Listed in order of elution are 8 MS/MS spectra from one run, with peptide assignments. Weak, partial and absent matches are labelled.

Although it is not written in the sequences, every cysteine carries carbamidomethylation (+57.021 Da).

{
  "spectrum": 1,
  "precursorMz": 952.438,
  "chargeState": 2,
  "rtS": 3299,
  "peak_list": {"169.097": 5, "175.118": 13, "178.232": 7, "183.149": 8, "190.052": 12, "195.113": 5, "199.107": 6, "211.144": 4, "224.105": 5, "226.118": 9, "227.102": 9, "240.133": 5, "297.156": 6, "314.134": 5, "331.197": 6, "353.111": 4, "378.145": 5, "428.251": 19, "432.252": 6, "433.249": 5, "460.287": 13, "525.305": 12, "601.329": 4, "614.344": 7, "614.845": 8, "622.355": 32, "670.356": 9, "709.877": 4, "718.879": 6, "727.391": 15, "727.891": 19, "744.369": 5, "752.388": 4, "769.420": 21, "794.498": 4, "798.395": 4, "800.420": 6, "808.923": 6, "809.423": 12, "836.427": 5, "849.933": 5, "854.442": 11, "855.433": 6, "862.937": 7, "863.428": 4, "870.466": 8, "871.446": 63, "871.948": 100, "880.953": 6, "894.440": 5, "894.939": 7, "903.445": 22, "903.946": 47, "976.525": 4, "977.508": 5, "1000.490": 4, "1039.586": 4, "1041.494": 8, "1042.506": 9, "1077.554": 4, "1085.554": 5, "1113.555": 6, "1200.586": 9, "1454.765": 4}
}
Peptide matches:
1. PIS(ph)PTENNTTPPDALTR: 75%
What each peak is: 175.118 -> y1, 183.149 -> a2, 211.144 -> b2, 378.145 -> b3, 460.287 -> y4, 752.388 -> y7-NH3, 769.420 -> y7, 870.466 -> y8, 903.445 -> p-H3PO4++, 903.946 -> p-H3PO4++ 13C, 1085.554 -> y10

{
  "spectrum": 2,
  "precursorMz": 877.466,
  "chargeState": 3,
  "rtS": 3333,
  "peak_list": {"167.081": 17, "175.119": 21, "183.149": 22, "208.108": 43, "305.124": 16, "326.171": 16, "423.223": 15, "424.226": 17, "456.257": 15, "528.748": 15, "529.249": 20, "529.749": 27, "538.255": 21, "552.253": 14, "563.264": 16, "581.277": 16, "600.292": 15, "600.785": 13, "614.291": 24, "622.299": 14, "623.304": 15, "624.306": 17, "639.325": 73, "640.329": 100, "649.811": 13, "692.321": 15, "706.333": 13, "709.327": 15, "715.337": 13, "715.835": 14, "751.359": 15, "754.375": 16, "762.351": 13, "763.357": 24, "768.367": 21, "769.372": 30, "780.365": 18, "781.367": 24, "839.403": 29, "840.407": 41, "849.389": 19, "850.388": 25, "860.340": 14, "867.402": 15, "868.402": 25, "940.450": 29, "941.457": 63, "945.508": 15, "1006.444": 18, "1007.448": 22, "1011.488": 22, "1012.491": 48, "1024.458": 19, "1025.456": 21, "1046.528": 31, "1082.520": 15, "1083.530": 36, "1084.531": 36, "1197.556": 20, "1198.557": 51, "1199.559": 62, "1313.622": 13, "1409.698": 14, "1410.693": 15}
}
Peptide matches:
1. TANHWWAASGVETRSLLKLYGIR selected as M+1: 30%
2. FLLNSVLYQEYSDVASARELRR selected as M+1: 15%
3. TAN(deam)HWWAASGVETRSLLKLYGIR: 15%
What each peak is (best match): 175.119 -> y1, 706.333 -> b13++, 849.389 -> b7-H2O, 850.388 -> b7-H2O 13C, 867.402 -> b7, 868.402 -> b7 13C, 1007.448 -> b9-H2O, 1025.456 -> b9

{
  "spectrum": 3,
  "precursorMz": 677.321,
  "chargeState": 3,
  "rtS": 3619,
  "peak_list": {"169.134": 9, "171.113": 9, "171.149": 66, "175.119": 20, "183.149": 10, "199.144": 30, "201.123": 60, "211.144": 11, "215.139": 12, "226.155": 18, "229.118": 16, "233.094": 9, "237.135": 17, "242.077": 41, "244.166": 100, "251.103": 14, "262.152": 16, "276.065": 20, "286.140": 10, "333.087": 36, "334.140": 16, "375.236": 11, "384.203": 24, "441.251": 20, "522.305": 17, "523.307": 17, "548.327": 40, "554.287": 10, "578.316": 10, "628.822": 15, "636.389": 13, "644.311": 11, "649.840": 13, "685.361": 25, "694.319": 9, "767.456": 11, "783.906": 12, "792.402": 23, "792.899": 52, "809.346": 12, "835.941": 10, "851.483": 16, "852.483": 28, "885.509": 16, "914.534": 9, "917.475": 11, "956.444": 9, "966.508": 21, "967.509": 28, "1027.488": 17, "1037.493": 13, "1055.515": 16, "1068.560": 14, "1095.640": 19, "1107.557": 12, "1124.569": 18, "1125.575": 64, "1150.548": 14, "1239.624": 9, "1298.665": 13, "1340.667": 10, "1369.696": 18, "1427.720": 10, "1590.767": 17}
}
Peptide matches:
1. DCGIPLSHLQ(deam)VDGGMTSNK: 55%
2. DCGIPLSHLQVDGGMTSNK selected as M+1: 15%
What each peak is (best match): 276.065 -> b2, 333.087 -> b3, 644.311 -> y12++, 694.319 -> y7, 792.899 -> y15++, 809.346 -> y8, 1150.548 -> y11

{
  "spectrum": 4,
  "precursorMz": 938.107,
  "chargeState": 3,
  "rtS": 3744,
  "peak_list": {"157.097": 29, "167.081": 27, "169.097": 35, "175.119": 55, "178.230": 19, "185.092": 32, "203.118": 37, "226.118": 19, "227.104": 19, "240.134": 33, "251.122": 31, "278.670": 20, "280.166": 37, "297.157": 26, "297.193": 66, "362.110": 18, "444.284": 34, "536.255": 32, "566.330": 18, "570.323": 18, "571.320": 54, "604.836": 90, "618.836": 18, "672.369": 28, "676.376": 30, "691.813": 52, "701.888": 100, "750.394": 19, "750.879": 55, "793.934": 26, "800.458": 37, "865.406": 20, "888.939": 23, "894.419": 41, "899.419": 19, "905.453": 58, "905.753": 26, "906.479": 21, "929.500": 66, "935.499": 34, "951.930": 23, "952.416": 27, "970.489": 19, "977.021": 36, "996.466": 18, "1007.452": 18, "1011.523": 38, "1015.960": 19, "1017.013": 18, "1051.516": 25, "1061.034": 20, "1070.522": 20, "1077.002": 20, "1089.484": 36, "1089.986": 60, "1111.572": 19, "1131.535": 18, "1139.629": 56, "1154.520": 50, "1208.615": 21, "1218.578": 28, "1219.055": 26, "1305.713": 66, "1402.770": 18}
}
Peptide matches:
1. LSPAKS(ph)PSLS(ph)PSPPS(ph)PIEKTPLGER: 35%
2. LS(ph)PAKSPSLS(ph)PSPPS(ph)PIEKTPLGER: 25%
3. LSPAKS(ph)PS(ph)LSPSPPS(ph)PIEKTPLGER: 10%
4. LS(ph)PAKSPS(ph)LSPSPPS(ph)PIEKTPLGER: 5%
What each peak is (best match): 175.119 -> y1, 280.166 -> b3-H2O, 297.193 -> internal PAK, 362.110 -> internal PPS(ph), 566.330 -> b6-H3PO4, 570.323 -> y10++, 571.320 -> y5, 604.836 -> y11-H3PO4++, 672.369 -> y6, 701.888 -> y13-H3PO4++, 750.879 -> y13++, 793.934 -> y15-H3PO4++, 800.458 -> y7, 905.453 -> p-H3PO4+++, 929.500 -> y8, 1139.629 -> y10, 1305.713 -> y12-H3PO4, 1402.770 -> y13-H3PO4

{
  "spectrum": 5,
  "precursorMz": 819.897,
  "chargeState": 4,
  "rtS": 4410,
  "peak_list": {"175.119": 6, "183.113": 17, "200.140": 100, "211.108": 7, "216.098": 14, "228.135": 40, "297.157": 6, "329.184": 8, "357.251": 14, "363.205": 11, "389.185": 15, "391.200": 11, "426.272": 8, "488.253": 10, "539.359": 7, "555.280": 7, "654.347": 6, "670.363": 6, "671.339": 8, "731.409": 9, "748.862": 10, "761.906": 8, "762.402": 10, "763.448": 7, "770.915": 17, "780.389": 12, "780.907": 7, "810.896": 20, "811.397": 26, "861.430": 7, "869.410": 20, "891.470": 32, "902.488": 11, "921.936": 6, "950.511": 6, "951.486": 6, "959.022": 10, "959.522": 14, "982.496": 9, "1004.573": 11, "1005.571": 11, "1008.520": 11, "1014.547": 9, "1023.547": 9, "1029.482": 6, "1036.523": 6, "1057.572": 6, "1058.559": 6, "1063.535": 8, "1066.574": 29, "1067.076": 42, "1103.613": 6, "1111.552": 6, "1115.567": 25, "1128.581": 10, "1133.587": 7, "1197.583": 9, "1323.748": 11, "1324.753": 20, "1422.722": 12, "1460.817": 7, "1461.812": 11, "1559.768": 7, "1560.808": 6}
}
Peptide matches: unknown

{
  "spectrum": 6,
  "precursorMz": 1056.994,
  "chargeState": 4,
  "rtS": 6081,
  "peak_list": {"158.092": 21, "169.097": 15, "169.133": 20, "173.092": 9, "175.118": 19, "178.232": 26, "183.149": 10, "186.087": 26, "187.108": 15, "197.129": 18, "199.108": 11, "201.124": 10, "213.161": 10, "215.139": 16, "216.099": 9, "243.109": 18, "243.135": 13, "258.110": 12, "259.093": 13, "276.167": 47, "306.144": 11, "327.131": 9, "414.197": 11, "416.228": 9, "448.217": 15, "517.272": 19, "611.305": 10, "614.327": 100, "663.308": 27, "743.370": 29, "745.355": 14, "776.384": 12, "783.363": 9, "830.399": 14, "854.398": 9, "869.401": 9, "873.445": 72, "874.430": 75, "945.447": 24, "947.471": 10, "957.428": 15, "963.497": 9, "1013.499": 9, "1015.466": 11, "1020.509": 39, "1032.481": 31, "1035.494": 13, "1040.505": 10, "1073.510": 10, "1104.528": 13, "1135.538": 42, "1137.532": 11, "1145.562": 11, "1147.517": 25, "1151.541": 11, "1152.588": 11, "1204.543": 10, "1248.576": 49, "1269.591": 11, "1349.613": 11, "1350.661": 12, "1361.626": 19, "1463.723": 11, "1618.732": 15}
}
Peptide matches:
1. NAGFTSALLES(ph)PQRGSESSELEFLENTLDFPLSQGDTR selected as M+2: 45%
2. NAGFTS(ph)ALLESPQRGSESSELEFLENTLDFPLSQGDTR selected as M+2: 10%
3. NAGFTSALLESPQRGS(ph)ESSELEFLENTLDFPLSQGDTR selected as M+2: 10%
4. NAGFTSALLESPQRGSES(ph)SELEFLENTLDFPLSQGDTR selected as M+2: 10%
What each peak is (best match): 158.092 -> a2, 175.118 -> y1, 186.087 -> b2, 216.099 -> y4-NH3++, 243.109 -> b3, 276.167 -> y2, 306.144 -> internal GFT, 448.217 -> y4, 663.308 -> y6, 745.355 -> b8-NH3, 776.384 -> y7, 873.445 -> y8, 1020.509 -> y9, 1073.510 -> b11-H3PO4, 1135.538 -> y10, 1463.723 -> y13

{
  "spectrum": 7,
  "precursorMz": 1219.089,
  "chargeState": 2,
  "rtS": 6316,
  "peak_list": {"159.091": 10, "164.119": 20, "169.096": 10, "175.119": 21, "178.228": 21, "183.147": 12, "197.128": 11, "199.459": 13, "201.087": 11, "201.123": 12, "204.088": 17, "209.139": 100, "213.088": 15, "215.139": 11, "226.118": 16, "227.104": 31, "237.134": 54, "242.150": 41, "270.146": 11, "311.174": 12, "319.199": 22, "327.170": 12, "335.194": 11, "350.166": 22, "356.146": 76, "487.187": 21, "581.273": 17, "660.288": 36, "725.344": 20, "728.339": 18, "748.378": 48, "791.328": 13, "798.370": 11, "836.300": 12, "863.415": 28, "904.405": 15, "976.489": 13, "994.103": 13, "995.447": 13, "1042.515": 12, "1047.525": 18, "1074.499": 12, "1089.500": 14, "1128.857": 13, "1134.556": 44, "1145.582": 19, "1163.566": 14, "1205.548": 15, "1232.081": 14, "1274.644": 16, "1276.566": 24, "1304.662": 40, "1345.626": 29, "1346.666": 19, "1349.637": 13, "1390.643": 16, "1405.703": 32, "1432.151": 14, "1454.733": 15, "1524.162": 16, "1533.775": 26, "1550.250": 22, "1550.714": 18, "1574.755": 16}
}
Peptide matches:
1. (fo)-IYPEEMIQTGISAIDGMNSIAR: 85%
What each peak is: 175.119 -> y1, 356.146 -> internal PEE, 487.187 -> internal PEEM, 660.288 -> b5, 748.378 -> y7, 791.328 -> b6, 904.405 -> b7, 976.489 -> y9, 1047.525 -> y10, 1134.556 -> y11, 1304.662 -> y13, 1390.643 -> b12, 1405.703 -> y14, 1533.775 -> y15

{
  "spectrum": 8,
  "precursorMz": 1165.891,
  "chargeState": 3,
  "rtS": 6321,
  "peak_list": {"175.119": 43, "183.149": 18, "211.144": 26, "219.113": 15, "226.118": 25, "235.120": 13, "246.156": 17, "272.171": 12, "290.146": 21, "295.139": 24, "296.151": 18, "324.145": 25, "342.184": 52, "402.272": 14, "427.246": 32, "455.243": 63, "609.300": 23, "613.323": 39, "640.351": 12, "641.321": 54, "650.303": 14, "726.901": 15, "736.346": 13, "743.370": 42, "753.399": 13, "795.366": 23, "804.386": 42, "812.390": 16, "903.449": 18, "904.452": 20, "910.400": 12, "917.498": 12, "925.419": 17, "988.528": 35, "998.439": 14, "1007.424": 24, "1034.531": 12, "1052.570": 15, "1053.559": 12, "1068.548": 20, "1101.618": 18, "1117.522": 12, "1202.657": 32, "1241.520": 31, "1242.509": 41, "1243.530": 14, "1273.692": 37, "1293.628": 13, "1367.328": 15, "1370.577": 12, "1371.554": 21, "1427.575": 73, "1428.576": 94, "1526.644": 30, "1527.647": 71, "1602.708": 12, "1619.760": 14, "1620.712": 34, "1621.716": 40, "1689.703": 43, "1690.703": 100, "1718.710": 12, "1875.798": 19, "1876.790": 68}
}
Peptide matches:
1. RLS(ph)NVSSSGS(ph)INLLES(ph)PQLATLAEDVTAALAK: 20%
2. RLS(ph)NVSSS(ph)GSINLLES(ph)PQLATLAEDVTAALAK: 10%
3. RLS(ph)NVS(ph)SSGSINLLES(ph)PQLATLAEDVTAALAK: 10%
4. RLS(ph)NVSS(ph)SGSINLLES(ph)PQLATLAEDVTAALAK: 10%
What each peak is (best match): 402.272 -> y4, 650.303 -> b5, 917.498 -> y9, 988.528 -> y10, 1101.618 -> y11, 1202.657 -> y12, 1273.692 -> y13, 1619.760 -> b15-H3PO4

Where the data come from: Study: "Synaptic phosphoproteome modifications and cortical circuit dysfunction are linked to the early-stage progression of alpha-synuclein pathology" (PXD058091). The biological source of the sample is Mus musculus. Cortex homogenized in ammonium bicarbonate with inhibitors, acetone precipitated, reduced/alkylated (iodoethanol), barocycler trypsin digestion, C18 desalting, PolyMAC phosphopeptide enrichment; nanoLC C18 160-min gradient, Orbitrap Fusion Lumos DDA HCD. The sample: strain: C57; material: sensorimotor cortex homogenate; treatment: monomeric alpha-synuclein (control); time: 3 months post-injection; extract: phosphopeptide enrichment (PolyMAC). Proteins were subjected to digestion with trypsin. Acquisition: HCD on Orbitrap Fusion Lumos.